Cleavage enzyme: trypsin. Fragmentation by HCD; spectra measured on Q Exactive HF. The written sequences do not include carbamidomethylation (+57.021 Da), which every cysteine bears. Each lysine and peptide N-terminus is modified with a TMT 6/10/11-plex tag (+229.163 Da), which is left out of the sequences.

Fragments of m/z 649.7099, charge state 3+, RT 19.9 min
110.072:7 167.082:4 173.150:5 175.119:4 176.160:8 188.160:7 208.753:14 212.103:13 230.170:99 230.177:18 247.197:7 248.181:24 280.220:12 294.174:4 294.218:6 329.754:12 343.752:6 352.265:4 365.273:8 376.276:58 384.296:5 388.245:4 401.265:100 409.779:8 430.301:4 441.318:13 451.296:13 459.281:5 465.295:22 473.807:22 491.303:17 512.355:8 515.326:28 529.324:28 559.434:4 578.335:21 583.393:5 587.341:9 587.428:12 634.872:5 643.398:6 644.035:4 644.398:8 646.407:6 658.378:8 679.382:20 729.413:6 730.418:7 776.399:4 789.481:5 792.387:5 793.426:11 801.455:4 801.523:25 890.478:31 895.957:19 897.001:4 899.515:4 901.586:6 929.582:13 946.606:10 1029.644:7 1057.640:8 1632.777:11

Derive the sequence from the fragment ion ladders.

A precursor at m/z 649.7099 with charge 3+ means a neutral mass of 1946.108 Da.

Start at 19.018 (water plus a proton) and follow the y series from the C-terminus:
y1 376.276: +357.258 = K(+229.16)
y2 491.303: +115.027 = D
y3 578.335: +87.032 = S
y4 679.382: +101.047 = T
y5 793.426: +114.044 = N
y6 890.478: +97.052 = P
Subtract the last y ion from the whole peptide (MH+): 1056.64 = a gap, not read here

b series, read from the N-terminus, beginning at a proton (1.007):
b1 587.428: +586.421 = K(+229.16) with the terminal +229.16
b3 801.523: +214.095 = tentatively D + V, order unknown
b4 929.582: +128.059 = Q
b5 1057.640: +128.058 = Q

Sequence with mass gaps: K{214.095}QQPNTSDK.

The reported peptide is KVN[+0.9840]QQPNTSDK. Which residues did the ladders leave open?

VN[+0.9840] accounts for the 214.095 gap (calc. 214.095).
Peptide mass: 1946.104 Da (calculated).

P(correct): 99%
Annotated peaks:
ion	m/z
y1+ +K	376.276
y2+ +D	491.303
y3+ +S	578.335
y4+ +T	679.382
y5+ +N	793.426
y6+ +P	890.478
b1+ +K	587.428
b1++	294.218
b2++ +V	343.752
b3+ +N[+0.9840]	801.523
b3++	401.265
b4+ +Q	929.582
b4++	465.295
b5+ +Q	1057.640
b5++	529.324
b7++ +PN	634.872
y5-NH3+	776.399
a1+	559.434
a4+	901.586
a5+	1029.644
p-NH3+++	644.035
int PN	212.103
cleaved tag	230.170